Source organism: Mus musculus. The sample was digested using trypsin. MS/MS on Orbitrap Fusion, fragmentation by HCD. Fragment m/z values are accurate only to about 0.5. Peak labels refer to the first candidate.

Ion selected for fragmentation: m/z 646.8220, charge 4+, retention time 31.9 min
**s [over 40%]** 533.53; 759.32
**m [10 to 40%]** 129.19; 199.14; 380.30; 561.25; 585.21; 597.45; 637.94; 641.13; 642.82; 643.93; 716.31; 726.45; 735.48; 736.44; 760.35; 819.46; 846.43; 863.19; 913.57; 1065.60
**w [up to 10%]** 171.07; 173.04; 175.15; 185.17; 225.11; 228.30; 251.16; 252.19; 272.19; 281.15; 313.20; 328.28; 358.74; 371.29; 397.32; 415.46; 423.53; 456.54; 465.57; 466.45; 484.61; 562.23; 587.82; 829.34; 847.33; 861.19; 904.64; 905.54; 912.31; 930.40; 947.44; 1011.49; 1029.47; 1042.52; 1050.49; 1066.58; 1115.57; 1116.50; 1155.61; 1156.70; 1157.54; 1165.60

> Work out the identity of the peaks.
175.15: y(1); 561.25: y(5); 281.15: y(5)++; 759.32: y(7); 380.30: y(7)++; 846.43: y(8); 947.44: y(9); 1115.57: y(11); 225.11: b(2); 397.32: b(4); 199.14: b(4)++; 585.21: b(6); 716.31: b(7); 358.74: b(7)++; 829.34: b(8); 1029.47: b(10); 1157.54: b(11); 735.48: b(14)++; 913.57: b(18)++; 1011.49: b(10)-H2O; 726.45: b(14)-H2O++; 904.64: b(18)-H2O++; 562.23: y(5) iso1; 760.35: y(7) iso1; 847.33: y(8) iso1

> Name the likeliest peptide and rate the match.
HSATSTMLTVKQPSPATSPTPSSDR 0.99

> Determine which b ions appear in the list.
b2, b4, b6, b7, b8, b10, b11, b14 and b18.

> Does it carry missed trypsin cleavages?
missed=1; after K11.